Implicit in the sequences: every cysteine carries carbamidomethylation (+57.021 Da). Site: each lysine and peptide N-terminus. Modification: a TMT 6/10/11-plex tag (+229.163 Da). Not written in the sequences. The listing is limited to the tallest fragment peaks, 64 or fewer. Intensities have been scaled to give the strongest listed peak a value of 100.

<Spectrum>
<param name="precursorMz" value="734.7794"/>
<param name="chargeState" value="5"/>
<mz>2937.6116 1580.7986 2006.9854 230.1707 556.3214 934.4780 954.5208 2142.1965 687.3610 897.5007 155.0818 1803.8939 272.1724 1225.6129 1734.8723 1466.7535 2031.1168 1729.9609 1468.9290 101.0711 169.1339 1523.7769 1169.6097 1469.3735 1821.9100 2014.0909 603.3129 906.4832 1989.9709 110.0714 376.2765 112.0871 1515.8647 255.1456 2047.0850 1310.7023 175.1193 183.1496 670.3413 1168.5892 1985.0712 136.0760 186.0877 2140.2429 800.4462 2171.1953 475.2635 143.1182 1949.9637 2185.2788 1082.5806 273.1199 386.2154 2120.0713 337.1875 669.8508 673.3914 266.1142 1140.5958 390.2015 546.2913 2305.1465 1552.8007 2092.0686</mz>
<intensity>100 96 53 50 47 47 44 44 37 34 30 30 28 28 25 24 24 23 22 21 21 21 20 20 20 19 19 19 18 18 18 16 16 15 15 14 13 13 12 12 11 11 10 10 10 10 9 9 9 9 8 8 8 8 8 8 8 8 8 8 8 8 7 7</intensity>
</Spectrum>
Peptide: GMQGPPHPHGIQGGPGSQGIQGPVSQGPLMGLNPR
How sure: secure, 99%
PTMs: only the fixed ones
Chemical formula: C155[13C]4H254N49[15N]O46S2
Calculated monoisotopic mass: 3668.8619 Da
Share of listed intensity explained: 68%
Cleavages seen: 25 of 34
Protein's organism: Homo sapiens
Observed mass: 3668.861 Da
Stretches of unproven order: G1-Q3, P5-H7, P8-H9, P15-G16, Q21-G22, P23-V24, G31-L32
Assigned peaks: 175.1193 y1, 272.1724 y2, 386.2154 y3, 556.3214 y5, 687.3610 y6, 800.4462 y7, 897.5007 y8, 954.5208 y9, 1082.5806 y10, 1169.6097 y11, 546.2913 b3, 603.3129 b4, 934.4780 b7, 1168.5892 b9, 390.2015 b9³⁺, 1225.6129 b10, 669.8508 b11²⁺, 1466.7535 b12, 1523.7769 b13, 1580.7986 b14, 1734.8723 b16, 1821.9100 b17, 1949.9637 b18, 2006.9854 b19, 2120.0713 b20, 2305.1465 b22, 255.1456 y2-NH3, 670.3413 y6-NH3, 1803.8939 b17-H2O, 1989.9709 b19-NH3, 906.4832 a7, 1140.5958 a9, 1552.8007 a14, 2092.0686 a20, 155.0818 internal GP, 186.0877 internal QG, 273.1199 internal GSQ, 101.0711 imm(Q), 110.0714 imm(H), 112.0871 imm(R-NH3), 230.1707 cleaved tag

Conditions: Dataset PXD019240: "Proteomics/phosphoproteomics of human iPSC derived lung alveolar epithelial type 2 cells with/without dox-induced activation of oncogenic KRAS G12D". Species of origin: Homo sapiens. Peptides were generated by digestion with trypsin. Instrument of acquisition: Q Exactive HF-X. Note that fragments of known charge are reported as if singly charged.